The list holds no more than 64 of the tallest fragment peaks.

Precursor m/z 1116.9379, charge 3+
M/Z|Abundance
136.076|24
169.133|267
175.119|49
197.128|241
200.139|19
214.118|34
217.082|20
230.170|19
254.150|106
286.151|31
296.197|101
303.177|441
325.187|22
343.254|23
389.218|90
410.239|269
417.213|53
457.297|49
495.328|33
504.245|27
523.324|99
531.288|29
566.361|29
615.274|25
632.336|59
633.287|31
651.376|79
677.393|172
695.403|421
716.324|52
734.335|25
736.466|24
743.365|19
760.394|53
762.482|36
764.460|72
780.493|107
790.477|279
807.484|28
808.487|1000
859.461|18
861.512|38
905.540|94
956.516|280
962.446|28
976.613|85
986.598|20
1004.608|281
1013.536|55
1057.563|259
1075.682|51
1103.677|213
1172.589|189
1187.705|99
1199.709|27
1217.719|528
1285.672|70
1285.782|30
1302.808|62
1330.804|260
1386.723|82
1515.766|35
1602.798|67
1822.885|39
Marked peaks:
175.119,y1
303.177,y2
531.288,y4
632.336,y5
760.394,y6
859.461,y7
956.516,y8
1057.563,y9
1172.589,y10
1285.672,y11
1386.723,y12
1515.766,y13
1602.798,y14
1822.885,y16
343.254,b1
457.297,b2
695.403,b4
808.487,b5
905.540,b6
1004.608,b7
1103.677,b8
1217.719,b9
1330.804,b10
286.151,y2-17
743.365,y6-17
677.393,b4-18
790.477,b5-18
986.598,b7-18
1199.709,b9-18
566.361,a3
780.493,a5
976.613,a7
1075.682,a8
1302.808,a10
169.133,int(PV-28)
197.128,int(PV)
214.118,int(VN)
217.082,int(SE)
254.150,int(PVG)
296.197,int(PVV)
325.187,int(NIP)
410.239,int(PVVN)
417.213,int(PVGY)
504.245,int(PVGYS)
523.324,int(PVVNI)
633.287,int(PVGYSE)
136.076,Imm-Y
230.170,cleaved tag
ID: [TMT6plex]-INHTIPVVNIPVGYSETIDTPVQTLDQR - 99%
Modified residues: a TMT 6/10/11-plex tag on the N-terminus; Elemental formula: C146[13C]4H243N38[15N]O47; Observed mass: 3347.792 Da

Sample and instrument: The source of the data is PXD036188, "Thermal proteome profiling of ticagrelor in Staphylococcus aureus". Species of origin: Staphylococcus aureus. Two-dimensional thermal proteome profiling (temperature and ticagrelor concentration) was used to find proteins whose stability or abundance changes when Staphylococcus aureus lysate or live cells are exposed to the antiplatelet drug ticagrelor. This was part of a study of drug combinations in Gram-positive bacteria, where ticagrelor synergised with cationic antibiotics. Cells or lysate treated with ticagrelor doses, heated across a temperature range; soluble protein collected, processed by modified SP3, trypsin-digested, TMT-labelled, analysed by shotgun LC-MS/MS on a Q Exactive Orbitrap. Recorded for this sample: tmt mix: ticagrelor doses and temperatures (2D thermal proteome profiling). Peptides were produced with trypsin as the protease. Spectra from Q Exactive.